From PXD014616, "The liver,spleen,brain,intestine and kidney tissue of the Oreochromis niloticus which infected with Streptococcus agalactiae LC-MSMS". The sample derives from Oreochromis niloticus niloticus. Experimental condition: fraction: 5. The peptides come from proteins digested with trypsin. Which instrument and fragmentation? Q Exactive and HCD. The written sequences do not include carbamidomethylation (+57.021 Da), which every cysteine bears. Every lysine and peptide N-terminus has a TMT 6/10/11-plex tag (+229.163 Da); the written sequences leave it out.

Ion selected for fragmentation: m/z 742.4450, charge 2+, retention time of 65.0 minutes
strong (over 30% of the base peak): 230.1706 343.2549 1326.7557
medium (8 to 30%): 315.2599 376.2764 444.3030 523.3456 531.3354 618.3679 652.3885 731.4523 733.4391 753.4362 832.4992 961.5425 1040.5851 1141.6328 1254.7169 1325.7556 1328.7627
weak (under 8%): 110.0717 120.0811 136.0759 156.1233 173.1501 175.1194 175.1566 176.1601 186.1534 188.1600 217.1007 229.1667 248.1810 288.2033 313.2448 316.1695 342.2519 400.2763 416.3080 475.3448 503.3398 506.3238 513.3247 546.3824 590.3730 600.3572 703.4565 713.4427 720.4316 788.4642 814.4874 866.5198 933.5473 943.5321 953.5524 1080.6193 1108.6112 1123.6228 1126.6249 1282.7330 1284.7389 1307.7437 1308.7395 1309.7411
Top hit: LTSSLTEFK
Match probability: 0.99
PTMs: only the fixed ones
Formula: C62[13C]8H116N12[15N]2O20
Calculated monoisotopic mass: 1482.8699 Da
Error: +3.7 ppm
Explained intensity: 71%
Cleavages seen: 8 of 8
Neutral mass: 1482.875 Da
Peak assignments:
376.2764	y(1)
523.3456	y(2)
652.3885	y(3)
753.4362	y(4)
866.5198	y(5)
953.5524	y(6)
1040.5851	y(7)
1141.6328	y(8)
343.2549	b(1)
444.3030	b(2)
531.3354	b(3)
618.3679	b(4)
731.4523	b(5)
832.4992	b(6)
961.5425	b(7)
1108.6112	b(8)
506.3238	y(2)-17
1123.6228	y(8)-18
513.3247	b(3)-18
600.3572	b(4)-18
713.4427	b(5)-18
814.4874	b(6)-18
943.5321	b(7)-18
315.2599	a(1)
416.3080	a(2)
503.3398	a(3)
590.3730	a(4)
703.4565	a(5)
933.5473	a(7)
1080.6193	a(8)
733.4391	precursor-18^2+
120.0811	F immonium
230.1706	whole tag